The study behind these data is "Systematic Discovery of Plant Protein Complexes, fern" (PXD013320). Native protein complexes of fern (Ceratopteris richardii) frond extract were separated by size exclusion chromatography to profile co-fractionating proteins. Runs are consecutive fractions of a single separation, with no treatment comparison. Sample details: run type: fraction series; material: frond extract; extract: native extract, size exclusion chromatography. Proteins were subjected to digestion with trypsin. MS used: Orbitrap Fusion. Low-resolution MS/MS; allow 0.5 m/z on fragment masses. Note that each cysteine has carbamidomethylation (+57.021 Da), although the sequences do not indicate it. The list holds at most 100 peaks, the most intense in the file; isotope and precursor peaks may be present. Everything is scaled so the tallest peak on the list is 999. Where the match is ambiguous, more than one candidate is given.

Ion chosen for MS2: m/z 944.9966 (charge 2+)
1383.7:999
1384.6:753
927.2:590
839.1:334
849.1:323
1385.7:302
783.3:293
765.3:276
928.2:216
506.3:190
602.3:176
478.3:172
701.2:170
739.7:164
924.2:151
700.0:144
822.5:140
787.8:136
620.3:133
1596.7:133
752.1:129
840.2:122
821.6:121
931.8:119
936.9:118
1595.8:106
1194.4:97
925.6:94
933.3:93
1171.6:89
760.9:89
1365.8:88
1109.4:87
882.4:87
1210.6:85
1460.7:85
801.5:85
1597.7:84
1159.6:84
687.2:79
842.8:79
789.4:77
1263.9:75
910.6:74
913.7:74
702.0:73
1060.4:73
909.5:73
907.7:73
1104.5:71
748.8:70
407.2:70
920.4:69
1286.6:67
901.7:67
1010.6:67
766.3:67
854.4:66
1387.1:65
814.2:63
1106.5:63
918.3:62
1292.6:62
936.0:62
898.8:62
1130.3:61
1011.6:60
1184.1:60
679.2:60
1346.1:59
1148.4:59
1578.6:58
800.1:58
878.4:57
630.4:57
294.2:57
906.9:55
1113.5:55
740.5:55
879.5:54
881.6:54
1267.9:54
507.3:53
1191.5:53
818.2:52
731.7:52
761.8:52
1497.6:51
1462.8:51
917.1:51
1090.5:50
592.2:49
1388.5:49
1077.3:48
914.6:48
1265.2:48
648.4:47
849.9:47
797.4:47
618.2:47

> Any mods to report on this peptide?
No modification to report.

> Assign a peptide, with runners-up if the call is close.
{"VLVGHPDYEVTGGTAVFK": "firm"}

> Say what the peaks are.
ion	m/z
a5	478.3
b5	506.3
b5 13C	507.3
y14-H2O++	752.1
y14++	760.9
y16++	839.1
b8	881.6
parent-NH3++	936.9
b9	1010.6
b10	1109.4
y11	1171.6
b11	1210.6
y12	1286.6
y13-H2O	1365.8
y13	1383.7
y13 13C	1384.6
b16	1595.8

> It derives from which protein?
ABC transporter domain-containing protein (KP509_39G010600, A0A8T2PY18), residues 109 to 126.

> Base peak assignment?
m/z: 1383.7 | Ion: y13 | Description: the last 13 residues (PDYEVTGGTAVFK), charge 1+

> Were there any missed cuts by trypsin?
There are none.

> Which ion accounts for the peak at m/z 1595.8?
The peak at m/z 1595.8 is the ion b16, which here means the first 16 residues (VLVGHPDYEVTGGTAV), charge 1+.